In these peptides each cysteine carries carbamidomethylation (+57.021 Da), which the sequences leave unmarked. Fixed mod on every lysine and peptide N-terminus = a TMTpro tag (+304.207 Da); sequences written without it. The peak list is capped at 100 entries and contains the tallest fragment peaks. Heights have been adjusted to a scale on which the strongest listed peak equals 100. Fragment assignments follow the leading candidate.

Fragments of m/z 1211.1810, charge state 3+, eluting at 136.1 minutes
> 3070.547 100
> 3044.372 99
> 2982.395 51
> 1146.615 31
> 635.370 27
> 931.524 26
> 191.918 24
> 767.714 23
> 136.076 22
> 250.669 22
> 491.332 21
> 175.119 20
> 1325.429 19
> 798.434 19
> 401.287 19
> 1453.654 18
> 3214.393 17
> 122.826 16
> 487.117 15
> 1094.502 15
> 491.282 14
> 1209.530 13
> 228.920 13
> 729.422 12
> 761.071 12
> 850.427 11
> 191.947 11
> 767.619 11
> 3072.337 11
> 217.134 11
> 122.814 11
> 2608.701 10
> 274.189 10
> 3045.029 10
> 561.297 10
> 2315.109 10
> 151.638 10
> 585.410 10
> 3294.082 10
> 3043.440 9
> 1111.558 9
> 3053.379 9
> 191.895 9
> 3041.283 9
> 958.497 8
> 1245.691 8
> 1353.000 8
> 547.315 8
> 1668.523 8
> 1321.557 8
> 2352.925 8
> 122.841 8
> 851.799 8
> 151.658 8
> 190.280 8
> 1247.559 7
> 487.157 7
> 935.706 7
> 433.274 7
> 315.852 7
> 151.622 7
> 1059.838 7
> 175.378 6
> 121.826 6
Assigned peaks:
- 175.119: y1
- 401.287: y3
- 585.410: y5
- 931.524: y9
- 1146.615: y11
- 1245.691: y12
- 433.274: b1
- 547.315: b2
- 850.427: y16-NH3^2+
- 729.422: b4-H3PO4
- 958.497: b6-H3PO4
- 1247.559: b8-H3PO4
Rank 1: QNS(+79.97)LNDECCQS(+79.97)DLEDNVSQGSSDALLLR - 90%
Share of listed intensity explained: 17% | Bonds covered: 8 of 27 | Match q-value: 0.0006 | From protein: BTB/POZ domain-containing protein KCTD8 (Kctd8, Q50H33) | Species: Mus musculus

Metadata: Biological source: Mus musculus. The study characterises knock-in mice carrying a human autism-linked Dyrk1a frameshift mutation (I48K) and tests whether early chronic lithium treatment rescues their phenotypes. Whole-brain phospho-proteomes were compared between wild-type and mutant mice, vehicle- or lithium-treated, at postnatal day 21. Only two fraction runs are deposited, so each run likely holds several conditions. Conditions of this sample: material: whole brain; time: postnatal day 21; extract: phosphopeptide immunoaffinity enrichment. The protease used was trypsin. The instrument in this experiment was Orbitrap Fusion; ions were fragmented by HCD.